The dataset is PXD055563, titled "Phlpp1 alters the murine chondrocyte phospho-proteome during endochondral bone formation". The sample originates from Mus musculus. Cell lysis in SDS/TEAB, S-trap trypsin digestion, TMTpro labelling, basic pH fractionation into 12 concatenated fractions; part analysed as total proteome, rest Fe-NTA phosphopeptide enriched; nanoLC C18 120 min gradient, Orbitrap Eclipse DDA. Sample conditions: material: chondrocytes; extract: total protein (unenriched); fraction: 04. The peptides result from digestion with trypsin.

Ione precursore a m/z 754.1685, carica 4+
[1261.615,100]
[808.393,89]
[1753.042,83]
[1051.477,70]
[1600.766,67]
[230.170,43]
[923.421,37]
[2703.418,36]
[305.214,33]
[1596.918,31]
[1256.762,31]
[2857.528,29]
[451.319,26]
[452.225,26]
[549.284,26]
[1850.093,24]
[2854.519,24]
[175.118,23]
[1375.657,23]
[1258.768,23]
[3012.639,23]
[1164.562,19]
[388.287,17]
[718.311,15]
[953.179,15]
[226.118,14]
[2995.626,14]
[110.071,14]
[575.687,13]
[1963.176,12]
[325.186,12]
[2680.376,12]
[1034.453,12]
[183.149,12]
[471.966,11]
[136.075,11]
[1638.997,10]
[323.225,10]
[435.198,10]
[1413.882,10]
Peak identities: 175.12 = y1 +R | 452.23 = y3 +NY | 808.39 = y6 +NLE | 923.42 = y7 +D | 1051.48 = y8 +Q | 1164.56 = y9 +I | 1261.62 = y10 +P | 1375.66 = y11 +N | 1600.77 = y13 +PQ | 549.28 = b2 +[TMTpro]-ED | 1413.88 = b4 +K[TMTpro]K[TMTpro] | 471.97 = b4 3+ | 1639.00 = b6 +PQ | 1753.04 = b7 +N | 1850.09 = b8 +P | 1963.18 = b9 +I | 435.20 = y3-NH3 | 1034.45 = y8-NH3 | 226.12 = int(PQ) | 325.19 = int(NPI) | 136.08 = imm(Y) | 305.21 = whole tag
Candidates:
1. [TMTpro]-EDK[TMTpro]K[TMTpro]PQNPIQDNLENYR | firm, 99%
Modified residues: a TMTpro tag on the N-terminus, a TMTpro tag on K3 and a TMTpro tag on K4
Molecular formula: C113[13C]21H216N30[15N]6O41
Mass error: -0.0 ppm
Cleavages seen: 10 of 16
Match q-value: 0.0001
Source protein: Paternally-expressed gene 3 protein (Peg3, Q3URU2)
Protein positions: 111-127
Residues the ladder does not order: E1-D2, P5-Q6, N12-E14, N15-Y16